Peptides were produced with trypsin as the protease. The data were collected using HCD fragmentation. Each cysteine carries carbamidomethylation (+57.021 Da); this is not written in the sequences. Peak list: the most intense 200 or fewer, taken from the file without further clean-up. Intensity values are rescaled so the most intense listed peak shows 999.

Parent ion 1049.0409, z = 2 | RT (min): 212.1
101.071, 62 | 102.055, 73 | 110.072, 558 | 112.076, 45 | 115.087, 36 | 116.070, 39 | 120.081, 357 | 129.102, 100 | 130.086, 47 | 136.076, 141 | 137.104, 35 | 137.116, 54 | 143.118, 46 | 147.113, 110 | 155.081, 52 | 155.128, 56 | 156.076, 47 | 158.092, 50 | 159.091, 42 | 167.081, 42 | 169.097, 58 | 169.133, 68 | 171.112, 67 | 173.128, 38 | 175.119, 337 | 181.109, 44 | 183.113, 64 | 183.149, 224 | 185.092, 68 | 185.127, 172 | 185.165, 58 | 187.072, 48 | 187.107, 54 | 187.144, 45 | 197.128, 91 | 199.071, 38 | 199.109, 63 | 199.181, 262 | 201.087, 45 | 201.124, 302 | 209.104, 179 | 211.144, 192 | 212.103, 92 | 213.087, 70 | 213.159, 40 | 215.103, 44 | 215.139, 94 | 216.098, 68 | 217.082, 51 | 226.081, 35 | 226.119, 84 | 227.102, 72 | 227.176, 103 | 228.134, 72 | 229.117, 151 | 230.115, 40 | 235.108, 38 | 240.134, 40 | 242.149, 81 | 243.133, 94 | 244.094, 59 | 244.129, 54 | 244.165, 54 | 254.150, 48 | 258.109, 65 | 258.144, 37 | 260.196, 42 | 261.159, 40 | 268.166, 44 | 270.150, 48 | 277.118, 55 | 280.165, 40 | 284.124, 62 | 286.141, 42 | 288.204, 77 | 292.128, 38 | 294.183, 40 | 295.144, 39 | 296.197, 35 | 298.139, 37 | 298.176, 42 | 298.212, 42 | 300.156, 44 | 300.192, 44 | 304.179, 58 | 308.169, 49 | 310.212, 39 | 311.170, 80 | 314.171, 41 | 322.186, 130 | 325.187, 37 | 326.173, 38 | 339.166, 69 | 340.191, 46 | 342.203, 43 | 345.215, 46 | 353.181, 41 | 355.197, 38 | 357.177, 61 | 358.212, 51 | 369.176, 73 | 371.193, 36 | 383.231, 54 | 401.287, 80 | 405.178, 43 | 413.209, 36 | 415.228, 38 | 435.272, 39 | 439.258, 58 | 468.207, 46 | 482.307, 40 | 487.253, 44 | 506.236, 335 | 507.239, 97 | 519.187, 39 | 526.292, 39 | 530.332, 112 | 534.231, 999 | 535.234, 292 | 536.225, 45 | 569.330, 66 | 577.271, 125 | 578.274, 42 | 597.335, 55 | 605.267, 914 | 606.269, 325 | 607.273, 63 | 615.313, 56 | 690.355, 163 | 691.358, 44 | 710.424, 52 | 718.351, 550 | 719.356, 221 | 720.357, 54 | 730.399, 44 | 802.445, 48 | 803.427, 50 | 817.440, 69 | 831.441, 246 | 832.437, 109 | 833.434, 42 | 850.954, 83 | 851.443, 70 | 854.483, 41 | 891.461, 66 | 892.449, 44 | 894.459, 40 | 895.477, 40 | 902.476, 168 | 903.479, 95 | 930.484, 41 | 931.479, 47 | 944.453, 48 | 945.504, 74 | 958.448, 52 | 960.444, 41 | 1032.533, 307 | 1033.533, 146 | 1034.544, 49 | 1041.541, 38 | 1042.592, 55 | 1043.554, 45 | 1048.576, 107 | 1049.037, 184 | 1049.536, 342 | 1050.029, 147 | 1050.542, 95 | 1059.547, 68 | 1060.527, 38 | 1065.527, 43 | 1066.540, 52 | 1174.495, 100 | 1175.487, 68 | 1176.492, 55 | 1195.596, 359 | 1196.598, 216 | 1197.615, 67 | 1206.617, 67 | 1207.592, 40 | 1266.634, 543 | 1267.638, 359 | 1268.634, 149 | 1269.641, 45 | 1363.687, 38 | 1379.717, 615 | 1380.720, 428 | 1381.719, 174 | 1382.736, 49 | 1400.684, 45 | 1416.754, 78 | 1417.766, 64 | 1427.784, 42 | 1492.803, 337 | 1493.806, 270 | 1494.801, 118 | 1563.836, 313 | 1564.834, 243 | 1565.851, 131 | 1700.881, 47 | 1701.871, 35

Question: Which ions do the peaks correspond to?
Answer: b5 (534.231); b6 (605.267); y12 (1379.717); imm H (110.072); b7 (718.351); y11 (1266.634); y12 13C (1380.720); y10 (1195.596); y11 13C (1267.638); precursor 2+ 13C (1049.536); y1 (175.119); y13 (1492.803); a5 (506.236); b6 13C (606.269); y14 (1563.836); y9 (1032.533); b5 13C (535.234); y13 13C (1493.806); internal-IL-CO (199.181); b8 (831.441); y14 13C (1564.834); b7 13C (719.356); y10 13C (1196.598); precursor 2+ (1049.037); internal-HA (209.104); y12 13C2 (1381.719); internal-AI (185.127); b9 (902.476); y12 2+ (690.355); y11 13C2 (1268.634); precursor 2+ 13C2 (1050.029); y9 13C (1033.533); imm Y (136.076); y14 13C2 (1565.851); internal-HAI (322.186); a6 (577.271); y13 13C2 (1494.801); y4 (530.332); b8 13C (832.437); internal-IL (227.176); a5 13C (507.239); b9 13C (903.479); internal-EL (243.133); internal-EL-CO (215.139); y15 2+ (850.954); y3 (401.287); y2 (288.204); y8 (945.504); imm E (102.055); y7 (817.440); internal-SQ (216.098); internal-AV (171.112); b6 13C2 (607.273); imm Q (101.071); b7 13C2 (720.357); y1-NH3 (158.092); y9 13C2 (1034.544); internal-AVH (308.169); internal-DA (187.072); internal-AV-CO (143.118); internal-AE (201.087); y11 13C3 (1269.641); internal-HA-CO (181.109); b10 (1065.527); a6 13C (578.274); b8 13C2 (833.434); internal-DAV (286.141); internal-AIL (298.212); internal-HAIL (435.272); a2 (199.071); internal-AY (235.108)

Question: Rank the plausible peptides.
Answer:
1) [Gln->pyro-Glu]-QDAVHAILAYSQSAEELLR - 99%

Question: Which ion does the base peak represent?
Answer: m/z 534.231 is labelled b5, which refers to the first 5 residues (QDAVH), charge 1+.

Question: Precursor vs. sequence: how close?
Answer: Taking 1049.0342 as the calculated m/z, the error equals +6.4 ppm.

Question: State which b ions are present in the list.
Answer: b5, b6, b7, b8, b9 and b10.

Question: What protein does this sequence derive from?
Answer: Uncharacterized protein C3orf38 (C3orf38, Q5JPI3), residues 44 to 62.